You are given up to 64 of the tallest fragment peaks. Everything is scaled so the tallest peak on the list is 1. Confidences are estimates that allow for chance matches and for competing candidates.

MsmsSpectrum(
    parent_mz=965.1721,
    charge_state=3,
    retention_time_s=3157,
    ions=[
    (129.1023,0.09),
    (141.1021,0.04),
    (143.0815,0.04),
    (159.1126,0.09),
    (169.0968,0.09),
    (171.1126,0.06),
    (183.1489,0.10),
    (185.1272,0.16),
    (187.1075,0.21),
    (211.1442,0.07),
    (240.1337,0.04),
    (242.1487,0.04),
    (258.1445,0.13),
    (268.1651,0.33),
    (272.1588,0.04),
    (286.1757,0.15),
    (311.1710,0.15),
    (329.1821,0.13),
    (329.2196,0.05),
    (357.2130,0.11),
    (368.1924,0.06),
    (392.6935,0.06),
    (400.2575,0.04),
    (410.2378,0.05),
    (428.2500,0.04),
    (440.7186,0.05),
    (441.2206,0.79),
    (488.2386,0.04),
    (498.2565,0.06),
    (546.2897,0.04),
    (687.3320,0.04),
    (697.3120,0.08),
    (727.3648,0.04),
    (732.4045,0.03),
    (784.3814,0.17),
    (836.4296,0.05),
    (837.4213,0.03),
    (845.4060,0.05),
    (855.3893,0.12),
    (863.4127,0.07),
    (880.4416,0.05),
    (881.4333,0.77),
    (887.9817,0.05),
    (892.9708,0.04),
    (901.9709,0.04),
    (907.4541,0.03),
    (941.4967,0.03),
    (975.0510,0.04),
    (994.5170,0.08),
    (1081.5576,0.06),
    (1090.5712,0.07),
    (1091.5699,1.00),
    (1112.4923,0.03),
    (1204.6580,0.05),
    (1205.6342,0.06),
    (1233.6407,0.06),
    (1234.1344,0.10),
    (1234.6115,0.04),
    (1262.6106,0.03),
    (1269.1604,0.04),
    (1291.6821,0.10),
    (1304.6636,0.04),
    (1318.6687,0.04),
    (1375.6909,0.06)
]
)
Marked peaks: 185.1272 y1 +R(+10) | 488.2386 y4 +TSD | 687.3320 y6 +AQ | 784.3814 y7 +P | 392.6935 y7 2+ | 881.4333 y8 +P | 441.2206 y8 2+ | 994.5170 y9 +L | 1091.5699 y10 +P | 546.2897 y10 2+ | 1204.6580 y11 +L | 1291.6821 y12 +S | 975.0510 y18 2+ | 1233.6407 y23 2+ | 1269.1604 y24 2+ +A | 1304.6636 y25 2+ +A | 187.1075 b2 +VS | 286.1757 b3 +V | 357.2130 b4 +A | 428.2500 b5 +A | 901.9709 b18 2+ | 169.0968 b2-H2O | 268.1651 b3-H2O | 410.2378 b5-H2O | 836.4296 b17-H2O 2+ | 892.9708 b18-H2O 2+ | 941.4967 b19-H2O 2+ | 159.1126 a2 | 329.2196 a4 | 400.2575 a5 | 143.0815 AA internal | 171.1126 VA internal | 183.1489 LP-CO internal | 211.1442 LP internal | 240.1337 SVA-H2O internal | 242.1487 VAA internal | 258.1445 SVA internal | 272.1588 LGT internal | 329.1821 SVAA internal | 1234.1344 y23 2+ 13C
Call: VSVAAGSEEDHK(+8)LGTLSLPLPPAQTSDR(+10), firm, 99%
Modifications: a heavy SILAC label on K12 and a heavy SILAC label on R28
Theoretical neutral mass: 2892.4948 Da
Error: -0.1 ppm
Share of listed intensity explained: 80%
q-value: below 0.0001
Protein: DNA-directed RNA polymerase I subunit RPA49 (POLR1E, Q9GZS1)
Residues the ladder does not order: V1-S2, G6-D10, H11-L16, A23-Q24, T25-D27

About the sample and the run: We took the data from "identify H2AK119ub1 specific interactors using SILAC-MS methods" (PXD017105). Sample source (organism): Homo sapiens. The sample: strain: HEK293T; material: nuclear extract pull-down; extract: mononucleosome pull-down, in-gel digest; bait: H2AK119ub1 mononucleosome and unmodified H2A mononucleosome mixed. The digestion used trypsin. Fragmentation by HCD; spectra measured on Q Exactive.